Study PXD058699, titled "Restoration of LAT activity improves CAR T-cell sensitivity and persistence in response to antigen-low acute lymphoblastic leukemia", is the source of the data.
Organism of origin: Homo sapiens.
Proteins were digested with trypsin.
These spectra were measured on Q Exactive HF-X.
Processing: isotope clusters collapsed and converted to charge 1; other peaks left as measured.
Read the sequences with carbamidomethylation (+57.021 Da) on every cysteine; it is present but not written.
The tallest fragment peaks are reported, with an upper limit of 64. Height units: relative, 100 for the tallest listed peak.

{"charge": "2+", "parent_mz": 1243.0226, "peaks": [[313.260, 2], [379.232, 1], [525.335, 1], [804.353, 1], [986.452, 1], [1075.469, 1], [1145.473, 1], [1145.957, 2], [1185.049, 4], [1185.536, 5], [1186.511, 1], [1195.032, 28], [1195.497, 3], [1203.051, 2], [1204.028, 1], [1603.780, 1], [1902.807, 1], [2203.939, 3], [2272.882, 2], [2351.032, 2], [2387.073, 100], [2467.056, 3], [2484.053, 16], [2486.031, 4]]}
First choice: SREQSSEAAETGVS[Phospho]ENEENPVR
Confidence in the match: low, 40%
Could also be: SREQSSEAAET[Phospho]GVSENEENPVR (very low, 20%); none of these (low, 40%)
Same sequence; the site is what is uncertain.
Precursor neutral mass: 2484.031 Da
Explained peaks, taking the likeliest candidate: b7 at 804.353, y8 at 986.452, b10 at 1075.469, b18-H3PO4 at 1902.807